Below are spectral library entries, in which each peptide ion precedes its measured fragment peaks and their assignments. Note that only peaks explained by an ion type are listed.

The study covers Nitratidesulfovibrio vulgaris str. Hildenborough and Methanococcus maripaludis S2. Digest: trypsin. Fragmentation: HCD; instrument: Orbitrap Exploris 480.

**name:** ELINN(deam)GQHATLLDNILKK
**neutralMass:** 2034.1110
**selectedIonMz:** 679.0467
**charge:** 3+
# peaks
102.06 Th, 107 (a1)
110.07 Th, 145 (immonium H)
129.10 Th, 671 (y1-H2O)
130.09 Th, 158 (y1-NH3)
147.11 Th, 276 (y1)
215.14 Th, 718 (a2)
243.14 Th, 348 (b2)
275.21 Th, 134 (y2)
615.42 Th, 131 (y5)
633.39 Th, 119 (y11++)
725.92 Th, 251 (y13++)
730.45 Th, 140 (y6)
783.44 Th, 359 (y14++)
831.46 Th, 129 (y15-H2O++)
831.95 Th, 254 (y15-NH3++)
840.46 Th, 999 (y15++)
843.54 Th, 120 (y7)
897.00 Th, 674 (y16++)
1128.70 Th, 156 (y10)
1265.76 Th, 103 (y11)
END
Reliability: 98%

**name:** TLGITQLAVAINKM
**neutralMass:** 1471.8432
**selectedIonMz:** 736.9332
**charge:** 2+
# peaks
101.07 Th, 62 (immonium Q)
104.05 Th, 61 (immonium M)
143.12 Th, 148 (internal LG-CO)
171.11 Th, 53 (internal LG)
187.14 Th, 999 (a2)
215.14 Th, 427 (b2)
230.11 Th, 94 (internal TQ)
243.15 Th, 206 (internal NK)
254.15 Th, 69 (b3-H2O)
272.16 Th, 793 (b3)
278.15 Th, 142 (y2)
343.20 Th, 61 (internal ITQ)
355.24 Th, 47 (internal LAVA)
357.25 Th, 249 (a4)
375.17 Th, 48 (y3-NH3)
385.25 Th, 132 (b4)
392.20 Th, 294 (y3)
414.23 Th, 60 (internal TQLA)
468.29 Th, 52 (b5-H2O)
486.29 Th, 52 (b5)
505.28 Th, 160 (y4)
576.32 Th, 390 (y5)
596.34 Th, 74 (b6-H2O)
614.35 Th, 55 (b6)
675.39 Th, 210 (y6)
709.43 Th, 66 (b7-H2O)
727.43 Th, 50 (b7)
746.43 Th, 345 (y7)
780.46 Th, 60 (b8-H2O)
859.51 Th, 264 (y8)
970.54 Th, 83 (y9-NH3)
987.57 Th, 163 (y9)
1071.59 Th, 60 (y10-NH3)
1088.62 Th, 606 (y10)
1201.70 Th, 56 (y11)
1241.71 Th, 57 (y12-NH3)
1258.72 Th, 421 (y12)
END
Reliability: 99%

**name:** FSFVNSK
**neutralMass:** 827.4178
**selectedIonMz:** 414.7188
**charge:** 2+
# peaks
120.08 Th, 999 (immonium F)
129.10 Th, 134 (y1-H2O)
130.09 Th, 19 (y1-NH3)
147.11 Th, 35 (y1)
207.11 Th, 265 (a2)
219.15 Th, 21 (internal FV-CO)
234.15 Th, 56 (y2)
235.11 Th, 95 (b2)
247.15 Th, 23 (internal FV)
330.18 Th, 22 (y3-H2O)
331.16 Th, 41 (y3-NH3)
334.17 Th, 24 (internal SFV)
348.19 Th, 186 (y3)
361.19 Th, 34 (internal FVN)
447.26 Th, 134 (y4)
576.32 Th, 19 (y5-H2O)
594.33 Th, 352 (y5)
663.35 Th, 35 (y6-H2O)
681.36 Th, 421 (y6)
END
Reliability: 99%

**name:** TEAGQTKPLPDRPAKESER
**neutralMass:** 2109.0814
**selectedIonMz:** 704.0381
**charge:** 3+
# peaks
101.07 Th, 23 (immonium Q)
175.12 Th, 138 (y1)
203.10 Th, 220 (a2)
230.15 Th, 30 (internal TK)
231.10 Th, 326 (b2)
257.13 Th, 52 (internal AGQ)
302.14 Th, 74 (b3)
341.15 Th, 19 (b4-H2O)
359.16 Th, 40 (b4)
391.20 Th, 52 (y3)
469.21 Th, 33 (b5-H2O)
486.77 Th, 236 (y8++)
588.26 Th, 43 (b6)
592.81 Th, 134 (y10++)
603.66 Th, 195 (y16+++)
627.34 Th, 688 (y17+++)
647.84 Th, 62 (b12++)
649.35 Th, 41 (y11++)
670.36 Th, 133 (y18+++)
689.36 Th, 94 (y12-NH3++)
697.88 Th, 993 (y12++)
698.04 Th, 204 (precursor-H2O+++)
698.37 Th, 999 (y12++ 13C)
716.37 Th, 29 (b7)
761.92 Th, 256 (y13++)
803.43 Th, 25 (y14-H2O++)
803.94 Th, 33 (y14-NH3++)
812.45 Th, 491 (y14++)
816.43 Th, 108 (y7)
867.97 Th, 30 (y15-NH3++)
876.48 Th, 124 (y15++)
896.48 Th, 51 (y16-NH3++)
904.99 Th, 321 (y16++)
908.49 Th, 23 (b9-H2O)
926.51 Th, 19 (b9)
931.99 Th, 67 (y17-NH3++)
940.51 Th, 472 (y17++)
968.50 Th, 55 (b18++)
1005.02 Th, 20 (y18++)
1005.54 Th, 36 (b10-H2O)
1138.58 Th, 46 (b11)
END
Reliability: 99%

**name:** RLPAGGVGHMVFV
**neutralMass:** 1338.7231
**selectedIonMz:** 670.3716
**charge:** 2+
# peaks
104.05 Th, 41 (immonium M)
110.07 Th, 130 (immonium H)
120.08 Th, 66 (immonium F)
247.15 Th, 20 (y2-H2O)
265.16 Th, 61 (y2)
270.19 Th, 14 (b2)
423.24 Th, 999 (b9++)
488.76 Th, 682 (b10++)
529.29 Th, 14 (b11-H2O++)
538.30 Th, 425 (b11++)
552.33 Th, 13 (b6)
611.83 Th, 88 (b12++)
623.40 Th, 24 (a7)
632.32 Th, 13 (y5)
651.40 Th, 45 (b7)
661.36 Th, 24 (precursor-H2O++)
708.42 Th, 208 (b8)
817.49 Th, 18 (a9)
845.48 Th, 143 (b9)
948.52 Th, 28 (a10)
976.52 Th, 49 (b10)
1047.60 Th, 24 (a11)
1075.59 Th, 34 (b11)
END
Reliability: 99%